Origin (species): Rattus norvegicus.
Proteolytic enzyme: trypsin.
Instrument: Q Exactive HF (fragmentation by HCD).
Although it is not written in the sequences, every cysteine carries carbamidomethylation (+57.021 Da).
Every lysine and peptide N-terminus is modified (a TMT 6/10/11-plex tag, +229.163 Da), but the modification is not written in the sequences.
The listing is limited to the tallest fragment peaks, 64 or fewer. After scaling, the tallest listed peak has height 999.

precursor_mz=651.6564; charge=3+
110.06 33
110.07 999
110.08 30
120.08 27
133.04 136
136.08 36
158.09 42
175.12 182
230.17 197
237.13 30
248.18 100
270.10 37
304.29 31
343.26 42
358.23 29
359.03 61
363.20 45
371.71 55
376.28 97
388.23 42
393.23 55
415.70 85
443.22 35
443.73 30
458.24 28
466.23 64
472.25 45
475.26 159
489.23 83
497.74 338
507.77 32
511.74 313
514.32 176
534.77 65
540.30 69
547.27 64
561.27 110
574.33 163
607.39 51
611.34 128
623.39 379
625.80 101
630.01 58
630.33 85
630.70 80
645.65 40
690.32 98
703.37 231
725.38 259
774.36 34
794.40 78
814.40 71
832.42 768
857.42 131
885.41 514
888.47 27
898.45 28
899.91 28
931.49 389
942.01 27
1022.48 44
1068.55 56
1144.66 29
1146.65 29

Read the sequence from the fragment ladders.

The precursor sits at m/z 651.6564 with charge 3+, so the neutral mass is 1951.947 Da.

y-ion ladder, read starting at the C-terminus, from H2O plus a proton (19.018):
y1 175.12: +156.10 = R
y 388.23: +213.11 = maybe G + R, or N + V; order not shown
y 475.26: +87.03 = S
y 574.33: +99.07 = V
y 703.37: +129.04 = E
y 832.42: +129.05 = E
y 931.49: +99.07 = V
y 1068.55: +137.06 = H
Last y ion to MH+: 884.40 = an unread stretch

Here is the b series, read from the N-terminus and starting from a proton (1.007):
b1 393.23: +392.22 = Y with the terminal +229.16
b2 540.30: +147.07 = F
b3 611.34: +71.04 = A
b4 725.38: +114.04 = N
b5 885.41: +160.03 = C(+57.02)
b6 1022.48: +137.07 = H

Together the steps give YFANCHVEEVS[213.11 Da]R, with each open stretch written as its mass.

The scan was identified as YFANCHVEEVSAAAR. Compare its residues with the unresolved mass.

213.11 Da is AAA, whose residues add up to 213.111.
Whole peptide: calculated 1951.941 Da, measured 1951.947.

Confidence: confident
Interpreted peaks:
m/z 110.07: immonium H
m/z 120.08: immonium F
m/z 133.04: immonium C(cam)
m/z 136.08: immonium Y
m/z 158.09: y1-NH3+
m/z 175.12: y1+
m/z 230.17: intact tag
m/z 237.13: int(HV)
m/z 388.23: y4+
m/z 393.23: b1+
m/z 458.24: y5-NH3+
m/z 475.26: y5+
m/z 511.74: b6++
m/z 534.77: y10++
m/z 540.30: b2+
m/z 561.27: b7++
m/z 574.33: y6+
m/z 611.34: b3+
m/z 625.80: b8++
m/z 645.65: precursor-H2O+++
m/z 690.32: b9++
m/z 703.37: y7+
m/z 725.38: b4+
m/z 774.36: b11-H2O++
m/z 832.42: y8+
m/z 857.42: a5+
m/z 885.41: b5+
m/z 931.49: y9+
m/z 1022.48: b6+
m/z 1068.55: y10+